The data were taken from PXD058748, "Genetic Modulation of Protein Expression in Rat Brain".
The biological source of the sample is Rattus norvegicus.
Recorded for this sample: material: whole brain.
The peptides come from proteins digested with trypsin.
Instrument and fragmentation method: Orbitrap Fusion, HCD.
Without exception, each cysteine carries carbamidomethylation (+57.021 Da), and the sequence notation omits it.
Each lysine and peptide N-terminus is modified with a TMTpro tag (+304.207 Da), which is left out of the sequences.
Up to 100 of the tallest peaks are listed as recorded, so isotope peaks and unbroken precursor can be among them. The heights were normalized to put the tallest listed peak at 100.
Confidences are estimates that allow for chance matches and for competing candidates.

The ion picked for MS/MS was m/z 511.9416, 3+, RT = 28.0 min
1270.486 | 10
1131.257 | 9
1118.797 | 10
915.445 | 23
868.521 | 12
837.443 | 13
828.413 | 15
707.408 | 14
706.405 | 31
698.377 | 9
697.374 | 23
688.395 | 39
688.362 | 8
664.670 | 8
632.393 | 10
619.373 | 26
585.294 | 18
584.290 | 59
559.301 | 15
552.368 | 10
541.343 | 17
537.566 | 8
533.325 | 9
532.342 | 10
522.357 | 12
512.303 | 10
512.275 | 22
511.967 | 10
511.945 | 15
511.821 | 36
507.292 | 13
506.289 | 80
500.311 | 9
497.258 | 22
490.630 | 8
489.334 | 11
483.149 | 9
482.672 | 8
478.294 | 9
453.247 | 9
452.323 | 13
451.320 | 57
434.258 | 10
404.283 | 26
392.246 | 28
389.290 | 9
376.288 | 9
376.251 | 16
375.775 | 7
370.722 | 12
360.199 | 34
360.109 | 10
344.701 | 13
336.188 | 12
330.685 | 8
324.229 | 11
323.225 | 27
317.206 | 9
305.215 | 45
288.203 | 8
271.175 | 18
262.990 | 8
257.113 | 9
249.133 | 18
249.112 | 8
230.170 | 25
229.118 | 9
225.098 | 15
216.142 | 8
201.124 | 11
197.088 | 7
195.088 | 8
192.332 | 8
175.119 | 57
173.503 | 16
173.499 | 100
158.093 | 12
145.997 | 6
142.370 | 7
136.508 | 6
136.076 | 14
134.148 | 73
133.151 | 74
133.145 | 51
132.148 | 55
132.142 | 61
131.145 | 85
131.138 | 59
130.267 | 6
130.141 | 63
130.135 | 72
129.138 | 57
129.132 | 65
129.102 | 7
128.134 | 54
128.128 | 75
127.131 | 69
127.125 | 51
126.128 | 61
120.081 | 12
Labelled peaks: 175.119: y1 +R, 360.199: y3 +GQ, 497.258: y4 +H, 249.133: y4++, 584.290: y5 +S, 697.374: y6 +I, 828.413: y7 +M, 915.445: y8 +S, 392.246: b1 +S, 506.289: b2 +N, 619.373: b3 +L, 706.405: b4 +S, 837.443: b5 +M, 158.093: y1-NH3, 688.395: b4-H2O, 478.294: a2, 511.945: parent+++, 305.215: cleaved tag, 126.128: tag reporter, 127.125: tag reporter, 127.131: tag reporter, 128.128: tag reporter, 128.134: tag reporter, 129.132: tag reporter, 129.138: tag reporter, 130.135: tag reporter, 130.141: tag reporter, 131.138: tag reporter, 131.145: tag reporter, 132.142: tag reporter, 132.148: tag reporter, 133.145: tag reporter, 133.151: tag reporter, 134.148: tag reporter, 507.292: b2 isotope, 512.275: parent+++ isotope, 585.294: y5 isotope, 698.377: y6 isotope, 707.408: b4 isotope
Possible identities:
#1 SNLSMISHGQR	0.99
Modified residues: only the fixed ones
Formula: C57[13C]7H109N19[15N]2O20S
Monoisotopic mass: 1532.8054 Da
Explained intensity: 67%
Bonds covered: 9 of 10
Source protein: STE20-related kinase adapter protein alpha (Strada, Q7TNZ6)
Residues: 178-188
Species: Rattus norvegicus
Neutral mass: 1532.803 Da